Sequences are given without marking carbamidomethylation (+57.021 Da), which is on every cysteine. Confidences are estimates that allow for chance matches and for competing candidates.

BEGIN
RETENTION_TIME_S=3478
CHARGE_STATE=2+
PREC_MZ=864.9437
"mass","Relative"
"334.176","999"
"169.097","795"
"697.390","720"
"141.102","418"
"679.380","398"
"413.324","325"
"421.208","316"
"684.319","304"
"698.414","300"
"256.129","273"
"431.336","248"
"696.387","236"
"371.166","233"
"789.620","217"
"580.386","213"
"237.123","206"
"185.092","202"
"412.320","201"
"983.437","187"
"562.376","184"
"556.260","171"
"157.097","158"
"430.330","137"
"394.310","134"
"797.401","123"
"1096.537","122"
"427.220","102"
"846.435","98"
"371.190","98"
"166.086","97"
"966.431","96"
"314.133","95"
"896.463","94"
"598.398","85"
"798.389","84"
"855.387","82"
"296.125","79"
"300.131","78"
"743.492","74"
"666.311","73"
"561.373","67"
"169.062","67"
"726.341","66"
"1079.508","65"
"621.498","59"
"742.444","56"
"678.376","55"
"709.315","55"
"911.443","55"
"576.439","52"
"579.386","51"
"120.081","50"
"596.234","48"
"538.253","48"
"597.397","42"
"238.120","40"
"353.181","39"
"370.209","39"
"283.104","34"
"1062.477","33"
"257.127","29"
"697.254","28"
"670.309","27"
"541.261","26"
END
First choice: NANPSELEQIVLSPAF (0.99)
Formula: C77H121N19O26 | Calculated monoisotopic mass: 1727.8730 Da | Error: -0.1 ppm | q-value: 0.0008 | Protein: Collagen alpha-3(VI) chain (Col6a3, E9PWQ3) | Protein positions: 976-991 | Observed mass: 1727.873 Da | Stretches of unproven order: N1-N3, P4-L7, V11-L12
Annotation:
166.09 → y1
237.12 → y2
334.18 → y3
421.21 → y4
300.13 → b3
726.34 → b7
855.39 → b8
983.44 → b9
1096.54 → b10
169.06 → b2-NH3
283.10 → b3-NH3
596.23 → b6-NH3
709.32 → b7-NH3
1079.51 → b10-NH3
238.12 → internal SPA-H2O
256.13 → internal SPA
296.13 → internal PSE-H2O
314.13 → internal PSE
353.18 → internal LEQ-H2O
371.19 → internal LEQ
427.22 → internal PSEL
556.26 → internal PSELE
684.32 → internal PSELEQ
120.08 → immonium F

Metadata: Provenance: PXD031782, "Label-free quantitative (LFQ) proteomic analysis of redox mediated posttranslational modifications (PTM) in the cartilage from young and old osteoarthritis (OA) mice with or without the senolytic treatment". Sample organism: Mus musculus. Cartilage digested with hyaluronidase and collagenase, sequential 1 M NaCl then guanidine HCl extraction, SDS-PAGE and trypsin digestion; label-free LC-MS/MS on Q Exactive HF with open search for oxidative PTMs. The proteins were cleaved with trypsin. Acquisition instrument: Q Exactive HF.